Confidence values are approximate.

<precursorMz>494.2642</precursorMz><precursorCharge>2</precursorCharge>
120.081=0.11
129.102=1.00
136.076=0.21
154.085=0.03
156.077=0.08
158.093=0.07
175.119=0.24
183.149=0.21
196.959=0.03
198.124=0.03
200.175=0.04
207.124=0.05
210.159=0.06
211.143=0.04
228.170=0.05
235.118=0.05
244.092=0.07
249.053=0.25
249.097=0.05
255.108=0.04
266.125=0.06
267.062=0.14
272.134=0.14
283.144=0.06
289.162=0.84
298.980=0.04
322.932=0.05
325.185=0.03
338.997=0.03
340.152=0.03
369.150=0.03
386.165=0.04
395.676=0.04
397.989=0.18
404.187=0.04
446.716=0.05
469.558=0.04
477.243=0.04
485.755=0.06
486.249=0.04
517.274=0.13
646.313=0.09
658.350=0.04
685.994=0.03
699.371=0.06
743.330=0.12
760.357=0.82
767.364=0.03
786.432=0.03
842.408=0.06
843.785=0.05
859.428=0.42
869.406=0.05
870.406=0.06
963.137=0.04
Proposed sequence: KVNELDNR
Probability: 99%
Modifications: none
Molecular formula: C40H70N14O15
Calculated monoisotopic mass: 986.5145 Da
Precursor error: -0.7 ppm
Share of listed intensity explained: 50%
Backbone bonds with an ion: 7 of 7
Protein: Isocitrate dehydrogenase [NADP] (icd, A0A918Q1U2)
Species: Echinicola pacifica
Order taken from the database: none
Labelled peaks: y1 at 175.119, y2 at 289.162, y3 at 404.187, y4 at 517.274, y5 at 646.313, y6 at 760.357, y7 at 859.428, b2 at 228.170, b6 at 699.371, y1-NH3 at 158.093, y2-NH3 at 272.134, y6-NH3 at 743.330, y7-NH3 at 842.408, b2-H2O at 210.159, b2-NH3 at 211.143, b3-NH3 at 325.185, a2 at 200.175, parent-NH3++ at 485.755, NE internal at 244.092

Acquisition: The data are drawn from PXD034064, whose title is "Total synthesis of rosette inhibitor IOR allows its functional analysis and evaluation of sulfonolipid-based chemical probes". Peptides were generated by digestion with trypsin.